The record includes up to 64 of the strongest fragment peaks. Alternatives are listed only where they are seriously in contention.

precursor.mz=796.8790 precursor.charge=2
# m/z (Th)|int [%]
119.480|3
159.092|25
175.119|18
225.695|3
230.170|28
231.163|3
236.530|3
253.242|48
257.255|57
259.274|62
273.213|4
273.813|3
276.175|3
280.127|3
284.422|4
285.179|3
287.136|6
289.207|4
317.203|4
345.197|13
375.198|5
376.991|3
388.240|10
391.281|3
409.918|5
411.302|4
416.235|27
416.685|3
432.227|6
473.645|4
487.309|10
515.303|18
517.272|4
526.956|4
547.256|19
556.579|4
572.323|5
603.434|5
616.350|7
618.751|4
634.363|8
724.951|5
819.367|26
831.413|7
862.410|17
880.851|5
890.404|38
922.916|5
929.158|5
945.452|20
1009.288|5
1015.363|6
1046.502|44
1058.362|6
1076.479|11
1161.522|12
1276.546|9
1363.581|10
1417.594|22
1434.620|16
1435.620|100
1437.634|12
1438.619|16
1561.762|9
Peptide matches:
  [+229.1629]-SDDTNGAWAAAER, probability 99%
Modified residues: a TMT 6/10/11-plex tag on the N-terminus; Elemental formula: C63[13C]4H102N19[15N]O25; Explained intensity: 35%; Cleavages seen: 10 of 12; Organism: Mytilus galloprovincialis; Order not shown by the fragments: A11-E12
Matched peaks:
159.092,immonium W
175.119,y1
230.170,cleaved tag
287.136,y2-NH3
289.207,a1
317.203,b1
375.198,y3
432.227,b2
517.272,y5
547.256,b3
819.367,b6
831.413,y8
862.410,a7
890.404,b7
945.452,y9
1046.502,y10
1076.479,b8
1161.522,y11
1276.546,y12

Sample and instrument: The sample under study is from Mytilus galloprovincialis. Conditions of this sample: run type: fraction series; material: gills; mixed conditions: control, solvent control (acetone) and TDCPP 10 µg/L at 7 and 28 days; extract: high pH reversed-phase peptide fraction; fraction: fraction 1. Cleavage enzyme: trypsin. Instrument: LTQ Orbitrap Elite.